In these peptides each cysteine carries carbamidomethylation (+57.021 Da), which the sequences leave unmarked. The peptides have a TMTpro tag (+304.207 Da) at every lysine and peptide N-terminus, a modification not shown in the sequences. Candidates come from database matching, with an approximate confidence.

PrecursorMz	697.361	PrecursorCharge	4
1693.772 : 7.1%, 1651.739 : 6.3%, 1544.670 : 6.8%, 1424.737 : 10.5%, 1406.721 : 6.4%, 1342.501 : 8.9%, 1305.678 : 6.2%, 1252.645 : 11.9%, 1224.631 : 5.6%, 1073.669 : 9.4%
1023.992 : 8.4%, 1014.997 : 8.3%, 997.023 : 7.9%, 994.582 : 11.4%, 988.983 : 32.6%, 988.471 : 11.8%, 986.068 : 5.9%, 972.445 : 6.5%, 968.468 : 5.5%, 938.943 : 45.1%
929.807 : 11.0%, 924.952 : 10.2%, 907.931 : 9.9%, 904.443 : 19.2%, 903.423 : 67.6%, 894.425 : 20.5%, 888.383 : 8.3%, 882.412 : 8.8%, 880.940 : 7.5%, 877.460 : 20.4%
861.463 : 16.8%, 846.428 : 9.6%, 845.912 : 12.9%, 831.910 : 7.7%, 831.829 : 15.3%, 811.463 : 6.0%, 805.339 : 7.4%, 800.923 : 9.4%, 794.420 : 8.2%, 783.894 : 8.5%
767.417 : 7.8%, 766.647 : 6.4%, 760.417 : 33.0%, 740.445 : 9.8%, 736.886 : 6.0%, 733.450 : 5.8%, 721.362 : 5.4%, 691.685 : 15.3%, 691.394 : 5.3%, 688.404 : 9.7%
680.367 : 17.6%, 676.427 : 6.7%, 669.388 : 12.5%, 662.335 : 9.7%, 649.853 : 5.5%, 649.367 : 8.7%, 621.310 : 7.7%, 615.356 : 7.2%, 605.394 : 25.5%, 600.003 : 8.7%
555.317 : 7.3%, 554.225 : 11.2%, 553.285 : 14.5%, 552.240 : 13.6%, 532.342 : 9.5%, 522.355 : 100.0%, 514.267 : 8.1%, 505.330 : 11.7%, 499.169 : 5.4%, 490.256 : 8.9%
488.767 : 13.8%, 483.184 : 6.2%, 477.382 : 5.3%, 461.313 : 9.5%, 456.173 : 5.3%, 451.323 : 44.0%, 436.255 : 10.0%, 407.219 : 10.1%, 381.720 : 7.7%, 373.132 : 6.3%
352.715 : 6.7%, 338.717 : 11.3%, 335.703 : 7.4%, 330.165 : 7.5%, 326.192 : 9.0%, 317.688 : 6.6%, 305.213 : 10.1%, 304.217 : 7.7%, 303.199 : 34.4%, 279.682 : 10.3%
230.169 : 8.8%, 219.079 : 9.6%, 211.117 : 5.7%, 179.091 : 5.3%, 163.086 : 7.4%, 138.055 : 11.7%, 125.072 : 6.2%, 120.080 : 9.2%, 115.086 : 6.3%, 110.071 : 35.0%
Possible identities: {"VTGEADVEFATHEDAVAAM[Oxidation]AK": "70%", "VTGEADVEFATHEDAVAAMSK": "25%"}
More than one peptide fits the precursor and some of the fragments.
Marked peaks for the leading candidate: 110.071: imm. H | 120.080: imm. F | 305.213: intact tag | 373.132: internal-GEAD | 451.323: y(1) | 483.184: internal-THED | 505.330: b(2) | 522.355: y(2) | 605.394: y(3)-64 | 669.388: y(3) | 676.427: y(4)-64 | 691.394: b(4) | 811.463: y(5) | 845.912: b(13)^2 | 877.460: b(6) | 894.425: b(14)-18^2 | 903.423: b(14)^2 | 938.943: b(15)^2 | 988.471: b(16)^2 | 1014.997: b(17)-18^2 | 1023.992: b(17)^2 | 1224.631: a(9) | 1252.645: b(9) | 1305.678: b(10)-18 | 1406.721: b(11)-18 | 1424.737: b(11)

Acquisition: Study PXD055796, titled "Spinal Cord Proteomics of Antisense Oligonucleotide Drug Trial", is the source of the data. The sample originates from Homo sapiens. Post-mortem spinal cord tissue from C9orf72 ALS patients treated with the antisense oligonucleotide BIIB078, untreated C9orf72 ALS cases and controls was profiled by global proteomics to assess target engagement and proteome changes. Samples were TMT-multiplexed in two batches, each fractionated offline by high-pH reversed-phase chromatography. Conditions of this sample: run type: fraction series; material: spinal cord tissue; extract: high-pH reversed-phase peptide fraction; fraction: 58. Proteins were digested with trypsin. The spectra come from Orbitrap Astral, and fragmentation was by HCD.